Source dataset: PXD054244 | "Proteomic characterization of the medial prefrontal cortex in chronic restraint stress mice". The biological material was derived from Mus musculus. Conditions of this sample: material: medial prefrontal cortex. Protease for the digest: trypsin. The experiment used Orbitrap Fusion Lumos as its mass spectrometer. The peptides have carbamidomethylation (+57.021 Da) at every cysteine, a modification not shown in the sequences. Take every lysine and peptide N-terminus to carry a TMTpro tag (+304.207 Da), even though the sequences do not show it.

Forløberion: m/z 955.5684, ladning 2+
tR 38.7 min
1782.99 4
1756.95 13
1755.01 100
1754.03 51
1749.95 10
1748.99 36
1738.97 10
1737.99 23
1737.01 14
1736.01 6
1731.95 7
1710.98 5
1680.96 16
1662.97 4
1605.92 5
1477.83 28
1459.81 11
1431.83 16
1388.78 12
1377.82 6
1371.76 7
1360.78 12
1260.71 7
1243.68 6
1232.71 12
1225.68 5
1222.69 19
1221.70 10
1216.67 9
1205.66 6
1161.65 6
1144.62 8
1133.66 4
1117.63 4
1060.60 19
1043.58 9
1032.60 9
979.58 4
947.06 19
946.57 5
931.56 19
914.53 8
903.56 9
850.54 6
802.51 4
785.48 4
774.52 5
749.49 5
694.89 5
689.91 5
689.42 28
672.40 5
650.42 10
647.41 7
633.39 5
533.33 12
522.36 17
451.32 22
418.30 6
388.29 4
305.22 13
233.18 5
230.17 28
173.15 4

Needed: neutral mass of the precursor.
1909.122 Da, found by subtracting 1.00728 from the m/z and multiplying the difference by 2.

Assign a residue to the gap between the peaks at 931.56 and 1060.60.
With a residue mass of 129.04, glutamate (E) matches the gap of 129.04.

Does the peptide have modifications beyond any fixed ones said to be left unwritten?
No, none.

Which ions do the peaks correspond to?
305.22 cleaved tag
418.30 b1
451.32 y1
522.36 y2
533.33 b2
633.39 y3-NH3
650.42 y3
672.40 b3-NH3
694.89 b9++
749.49 y4
785.48 b4-NH3
802.51 b4
850.54 y5
903.56 a5
914.53 b5-NH3
931.56 b5
946.57 precursor-H2O++
947.06 precursor-NH3++
979.58 y6
1032.60 a6
1043.58 b6-NH3
1060.60 b6
1133.66 a7
1144.62 b7-NH3
1161.65 b7
1221.70 y8
1232.71 a8
1243.68 b8-NH3
1260.71 b8
1360.78 y9-NH3
1371.76 b9-NH3
1377.82 y9
1388.78 b9
1431.83 a10
1459.81 b10

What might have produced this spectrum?
LDRLEETVQAK
Assignment confidence: 99%

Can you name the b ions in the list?
b1, b2, b4, b5, b6, b7, b8, b9 and b10.

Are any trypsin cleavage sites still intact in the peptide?
Total missed: 1 (after R3).

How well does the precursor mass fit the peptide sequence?
The deviation from the calculated m/z of 955.5638 is +4.9 ppm.